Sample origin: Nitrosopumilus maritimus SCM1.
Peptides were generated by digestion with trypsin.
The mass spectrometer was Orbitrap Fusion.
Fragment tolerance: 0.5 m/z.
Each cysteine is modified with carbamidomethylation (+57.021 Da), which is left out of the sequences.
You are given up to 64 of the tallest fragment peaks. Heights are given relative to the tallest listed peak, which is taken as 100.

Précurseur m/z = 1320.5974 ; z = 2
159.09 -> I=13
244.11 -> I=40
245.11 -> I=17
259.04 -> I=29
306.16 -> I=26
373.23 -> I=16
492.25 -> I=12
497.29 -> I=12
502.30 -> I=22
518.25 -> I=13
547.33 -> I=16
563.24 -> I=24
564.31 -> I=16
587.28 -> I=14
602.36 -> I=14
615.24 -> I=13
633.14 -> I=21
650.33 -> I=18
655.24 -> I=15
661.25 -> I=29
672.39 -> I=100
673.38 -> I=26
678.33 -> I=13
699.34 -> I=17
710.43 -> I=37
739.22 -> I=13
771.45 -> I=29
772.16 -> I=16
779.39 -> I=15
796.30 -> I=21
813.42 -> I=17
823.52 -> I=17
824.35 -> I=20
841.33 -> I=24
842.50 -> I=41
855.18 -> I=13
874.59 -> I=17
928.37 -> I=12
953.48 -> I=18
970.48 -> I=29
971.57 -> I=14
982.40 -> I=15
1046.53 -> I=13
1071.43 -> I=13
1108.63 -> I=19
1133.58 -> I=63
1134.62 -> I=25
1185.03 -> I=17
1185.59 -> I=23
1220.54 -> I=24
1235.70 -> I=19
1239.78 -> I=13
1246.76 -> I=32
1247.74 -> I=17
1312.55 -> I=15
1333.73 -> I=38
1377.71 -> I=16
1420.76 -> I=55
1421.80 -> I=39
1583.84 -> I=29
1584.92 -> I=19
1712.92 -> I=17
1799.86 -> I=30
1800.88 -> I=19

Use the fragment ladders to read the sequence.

The precursor m/z of 1320.5974 at charge 2+ translates to a neutral mass of 2639.180 Da.

We read the y series from the C-terminus, starting from water plus a proton (19.018):
y2 244.11: +225.09 = a gap consistent with K/Q + P
y3 373.23: +129.12 = E
y4 502.30: +129.07 = E
y5 615.24: +112.94 = L/I
y6 672.39: +57.15 = G
y7 771.45: +99.06 = V
y8 842.50: +71.05 = A
y9 970.48: +127.98 = K/Q
y10 1133.58: +163.10 = Y
y11 1246.76: +113.18 = L/I
y12 1333.73: +86.97 = S
y13 1420.76: +87.03 = S
y14 1583.84: +163.08 = Y
y15 1712.92: +129.08 = E
y16 1799.86: +86.94 = S
Whole peptide (MH+) minus the last y ion: 840.33 = a gap that this step does not resolve

b series, N-terminal residue first, counted from a proton (1.007):
b 678.33: +677.32 = a gap that this step does not resolve
b 841.33: +163.00 = Y
b 928.37: +87.04 = S
b 1220.54: +292.17 = a gap consistent with E + Y

From these steps alone: (677.32 Da)YSEYSSLY(K/Q)AVGLEE(225.09 Da). I and L are not distinguished.

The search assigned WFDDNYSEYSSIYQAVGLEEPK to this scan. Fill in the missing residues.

677.32 = WFDDN (calculated 677.245)
225.09 = PK (calculated 225.148)
The peptide's calculated mass is 2639.170 Da.

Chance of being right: 0.99
Ion assignments:
244.11,y2
373.23,y3
502.30,y4
615.24,y5
672.39,y6
771.45,y7
842.50,y8
970.48,y9
1133.58,y10
1246.76,y11
1333.73,y12
1420.76,y13
1583.84,y14
1712.92,y15
1799.86,y16
678.33,b5
841.33,b6
928.37,b7
1220.54,b9
953.48,y9-NH3
661.25,b5-NH3
824.35,b6-NH3
306.16,a2
650.33,a5
813.42,a6
673.38,y6 M+1
971.57,y9 M+1
1134.62,y10 M+1
1247.74,y11 M+1
1421.80,y13 M+1
1584.92,y14 M+1
1800.88,y16 M+1